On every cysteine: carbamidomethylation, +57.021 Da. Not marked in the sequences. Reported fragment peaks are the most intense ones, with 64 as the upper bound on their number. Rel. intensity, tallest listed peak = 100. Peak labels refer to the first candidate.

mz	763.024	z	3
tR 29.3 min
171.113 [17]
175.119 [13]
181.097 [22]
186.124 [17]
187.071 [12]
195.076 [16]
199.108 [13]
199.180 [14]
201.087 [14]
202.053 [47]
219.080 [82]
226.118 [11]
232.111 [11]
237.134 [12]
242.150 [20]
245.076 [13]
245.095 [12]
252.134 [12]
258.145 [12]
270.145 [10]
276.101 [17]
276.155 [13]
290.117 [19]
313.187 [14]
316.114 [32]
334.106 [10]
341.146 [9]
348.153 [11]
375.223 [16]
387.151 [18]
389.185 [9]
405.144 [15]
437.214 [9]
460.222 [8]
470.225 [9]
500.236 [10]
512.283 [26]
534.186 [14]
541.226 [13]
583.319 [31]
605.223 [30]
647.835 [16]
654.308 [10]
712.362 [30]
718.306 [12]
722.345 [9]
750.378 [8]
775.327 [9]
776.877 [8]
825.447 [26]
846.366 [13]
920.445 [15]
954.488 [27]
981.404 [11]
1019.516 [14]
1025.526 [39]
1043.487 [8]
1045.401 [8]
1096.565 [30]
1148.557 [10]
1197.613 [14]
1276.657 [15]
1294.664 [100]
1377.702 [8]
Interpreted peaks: 171.113 -> internal PT-CO; 181.097 -> internal PT-H2O; 187.071 -> internal AD; 199.108 -> internal PT; 201.087 -> internal EA; 219.080 -> b2; 226.118 -> b3-CH4SO; 237.134 -> internal HV; 242.150 -> internal LQ; 245.076 -> internal DE; 245.095 -> internal M[Oxidation]P; 252.134 -> internal PTA-H2O; 258.145 -> y2-H2O; 270.145 -> internal PTA; 276.101 -> internal QM[Oxidation]; 276.155 -> y2; 290.117 -> b3; 313.187 -> internal ALQ; 316.114 -> internal ADE; 334.106 -> internal M[Oxidation]AD; 341.146 -> b4-CH4SO; 375.223 -> y3; 387.151 -> internal ADEA; 389.185 -> internal LQM[Oxidation]; 405.144 -> b4; 437.214 -> internal EAHV; 460.222 -> internal ALQM[Oxidation]; 470.225 -> internal PTAAE; 512.283 -> y4; 534.186 -> b5; 541.226 -> b6-CH4SO; 583.319 -> y5; 605.223 -> b6; 647.835 -> y12++; 654.308 -> b7-CH4SO; 712.362 -> y6; 718.306 -> b7; 825.447 -> y7; 846.366 -> b8; 954.488 -> y8; 1025.526 -> y9; 1096.565 -> y10; 1197.613 -> y11; 1276.657 -> y12-H2O; 1294.664 -> y12; 1377.702 -> y13-CH4SO
Ranking:
  AM[Oxidation]ADEALQM[Oxidation]PTAAEIEAHVEK [almost certain, 99%]
Mods: oxidation on M2 and oxidation on M9
Molecular formula: C95H155N25O36S2
Theoretical neutral mass: 2286.0508 Da
Matched intensity: 79%
Bond coverage: 18 of 20
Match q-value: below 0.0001
Source protein: Phosphoenolpyruvate-protein phosphotransferase (ptsI, B6EJR1)
Position in protein: 547-567
Taxon: Aliivibrio salmonicida

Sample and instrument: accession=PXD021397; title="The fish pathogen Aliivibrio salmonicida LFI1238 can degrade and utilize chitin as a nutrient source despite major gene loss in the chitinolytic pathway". Sample source (organism): Aliivibrio salmonicida LFI1238. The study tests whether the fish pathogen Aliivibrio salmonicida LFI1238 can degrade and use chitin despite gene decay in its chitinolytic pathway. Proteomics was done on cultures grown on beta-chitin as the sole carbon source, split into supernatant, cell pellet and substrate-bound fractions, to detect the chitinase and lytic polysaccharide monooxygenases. Conditions of this sample: strain: LFI1238; medium: minimal medium with 1% beta-chitin as sole carbon source; time: mid-exponential phase. Protease used: trypsin. Note that the data were acquired on Q Exactive with HCD fragmentation.